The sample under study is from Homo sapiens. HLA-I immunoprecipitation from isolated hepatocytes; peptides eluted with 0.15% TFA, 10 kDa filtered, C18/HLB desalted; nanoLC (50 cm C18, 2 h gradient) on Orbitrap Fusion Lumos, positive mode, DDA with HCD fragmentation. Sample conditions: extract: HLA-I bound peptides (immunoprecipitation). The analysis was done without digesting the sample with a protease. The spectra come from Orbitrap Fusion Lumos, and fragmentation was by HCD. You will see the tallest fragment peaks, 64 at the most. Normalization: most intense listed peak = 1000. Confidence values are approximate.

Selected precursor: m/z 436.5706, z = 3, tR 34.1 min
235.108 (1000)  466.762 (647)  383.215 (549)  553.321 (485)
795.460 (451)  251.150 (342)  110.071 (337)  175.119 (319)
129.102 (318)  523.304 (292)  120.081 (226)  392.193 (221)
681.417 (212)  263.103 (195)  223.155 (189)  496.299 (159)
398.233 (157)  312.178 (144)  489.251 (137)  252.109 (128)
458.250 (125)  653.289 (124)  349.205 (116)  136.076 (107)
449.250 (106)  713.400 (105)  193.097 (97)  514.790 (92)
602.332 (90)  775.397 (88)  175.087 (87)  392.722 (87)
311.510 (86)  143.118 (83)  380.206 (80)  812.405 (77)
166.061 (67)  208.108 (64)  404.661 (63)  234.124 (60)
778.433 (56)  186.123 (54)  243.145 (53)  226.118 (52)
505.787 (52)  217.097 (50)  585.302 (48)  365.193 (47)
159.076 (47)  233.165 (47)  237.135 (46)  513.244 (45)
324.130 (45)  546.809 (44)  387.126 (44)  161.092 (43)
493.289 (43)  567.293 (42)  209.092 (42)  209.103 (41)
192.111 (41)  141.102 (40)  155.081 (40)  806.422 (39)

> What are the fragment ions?
175.12 is y1; 312.18 is y2; 383.22 is y3; 192.11 is y3++; 496.30 is y4; 553.32 is y5; 681.42 is y6; 795.46 is y7; 398.23 is y7++; 466.76 is y8++; 311.51 is y8+++; 523.30 is y9++; 349.21 is y9+++; 263.10 is b2; 513.24 is b4; 812.41 is b7; 567.29 is b10++; 778.43 is y7-NH3; 458.25 is y8-NH3++; 514.79 is y9-NH3++; 235.11 is a2; 186.12 is internal KG; 209.10 is internal AH; 223.16 is internal LH-CO; 243.15 is internal NK; 251.15 is internal LH; 252.11 is internal HN; 365.19 is internal LHN; 380.21 is internal HNK; 493.29 is internal LHNK; 110.07 is imm. H; 120.08 is imm. F

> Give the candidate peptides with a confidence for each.
* DFLHNKGIAHR (99%)